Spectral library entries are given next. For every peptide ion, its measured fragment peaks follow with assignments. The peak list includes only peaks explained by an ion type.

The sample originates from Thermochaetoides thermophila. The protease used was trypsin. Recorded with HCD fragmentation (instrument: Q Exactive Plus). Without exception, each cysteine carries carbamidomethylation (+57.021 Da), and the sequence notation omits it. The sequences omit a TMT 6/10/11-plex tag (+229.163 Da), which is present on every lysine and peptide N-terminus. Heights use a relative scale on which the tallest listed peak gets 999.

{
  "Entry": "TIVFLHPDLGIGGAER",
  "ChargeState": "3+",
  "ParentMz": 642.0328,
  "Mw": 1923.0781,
  "masses": [110.071, 120.080, 175.119, 213.087, 230.170, 444.301, 470.793, 489.241, 492.758, 543.369, 552.282, 576.834, 659.346, 690.438, 772.429, 775.528, 803.521, 887.456, 912.590, 940.582, 984.509, 1121.567],
  "heights": [855, 160, 116, 153, 217, 93, 83, 154, 81, 279, 75, 124, 264, 743, 411, 69, 818, 207, 66, 102, 999, 63],
  "ion": ["imm(H)", "imm(F)", "y1", "internal PD", "cleaved tag", "b2", "b6++", "y5", "y10++", "b3", "y11-H2O++", "b8++", "y7", "b4", "y8", "a5", "b5", "y9", "a6", "b6", "y10", "y11"]
}
Posterior probability: 0.99

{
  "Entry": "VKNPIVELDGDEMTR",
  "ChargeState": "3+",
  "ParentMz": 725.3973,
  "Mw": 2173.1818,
  "masses": [175.119, 230.170, 301.243, 329.237, 343.751, 400.772, 407.206, 449.298, 505.841, 536.248, 555.374, 619.896, 676.439, 708.297, 719.398, 719.729, 733.952, 800.538, 819.977, 820.478, 823.324, 884.496, 923.483, 923.981, 936.408, 1065.451, 1164.518, 1374.652],
  "heights": [246, 470, 95, 121, 126, 811, 142, 336, 999, 494, 511, 608, 124, 723, 110, 333, 364, 153, 318, 361, 324, 185, 103, 160, 281, 396, 564, 120],
  "ion": ["y1", "cleaved tag", "a1", "b1", "b2++", "b3++", "y3", "b4++", "b5++", "y4", "b6++", "b7++", "b8++", "y6", "precursor-H2O+++", "precursor-NH3+++", "b9++", "b3", "b11++", "b11++ iso1", "y7", "b12++", "y14++", "y14++ iso1", "y8", "y9", "y10", "y12"]
}
Posterior probability: 0.99

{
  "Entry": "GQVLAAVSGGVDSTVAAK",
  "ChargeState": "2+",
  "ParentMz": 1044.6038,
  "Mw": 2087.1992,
  "masses": [230.169, 376.275, 387.254, 415.249, 447.311, 486.322, 514.318, 518.349, 627.401, 698.438, 769.474, 805.497, 868.545, 920.524, 955.577, 1035.599, 1036.097, 1069.614, 1133.633, 1220.665, 1283.712, 1319.728, 1390.766, 1461.802, 1574.885, 1575.890],
  "heights": [990, 813, 118, 465, 308, 281, 644, 719, 817, 887, 999, 605, 695, 289, 281, 163, 313, 157, 233, 656, 288, 355, 357, 306, 130, 178],
  "ion": ["cleaved tag", "y1", "a2", "b2", "y2", "a3", "b3", "y3", "b4", "b5", "b6", "y6", "b7", "y7", "b8", "precursor-H2O++", "precursor-NH3++", "b10", "y10", "y11", "b12", "y12", "y13", "y14", "y15", "y15 iso1"]
}
Posterior probability: 0.99